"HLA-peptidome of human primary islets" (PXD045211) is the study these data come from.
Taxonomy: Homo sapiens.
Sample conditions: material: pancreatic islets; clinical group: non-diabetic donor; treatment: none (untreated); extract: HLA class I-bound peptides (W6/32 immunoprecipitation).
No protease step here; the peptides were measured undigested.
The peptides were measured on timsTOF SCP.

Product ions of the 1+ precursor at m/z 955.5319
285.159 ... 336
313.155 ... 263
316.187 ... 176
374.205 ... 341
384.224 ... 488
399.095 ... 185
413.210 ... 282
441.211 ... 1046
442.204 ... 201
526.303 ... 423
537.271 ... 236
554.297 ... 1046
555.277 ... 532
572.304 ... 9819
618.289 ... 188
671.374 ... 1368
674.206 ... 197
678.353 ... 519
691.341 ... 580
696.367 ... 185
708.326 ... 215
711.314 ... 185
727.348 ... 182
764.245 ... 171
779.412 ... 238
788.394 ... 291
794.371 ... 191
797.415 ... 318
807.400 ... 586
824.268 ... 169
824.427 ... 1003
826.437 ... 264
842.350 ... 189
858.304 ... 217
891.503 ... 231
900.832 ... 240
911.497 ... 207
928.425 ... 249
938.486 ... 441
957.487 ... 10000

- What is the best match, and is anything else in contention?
  GQVVPTNQI - 99%

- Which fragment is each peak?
  - b3, 285.16
- PTN internal, 313.16
- y3, 374.21
- b4, 384.22
- PTNQ internal, 441.21
- y5-H2O, 554.30
- y5-NH3, 555.28
- y5, 572.30
- y6, 671.37
- b7-H2O, 678.35
- b7, 696.37
- b8-NH3, 807.40
- b8, 824.43
- p-NH3, 938.49

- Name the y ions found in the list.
  y3, y5 and y6.

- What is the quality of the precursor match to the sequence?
  Calculation gives m/z 955.5207, hence an error of +11.7 ppm.

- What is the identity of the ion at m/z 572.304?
  For m/z 572.304, the assignment is y5: the last 5 residues (PTNQI), charge 1+.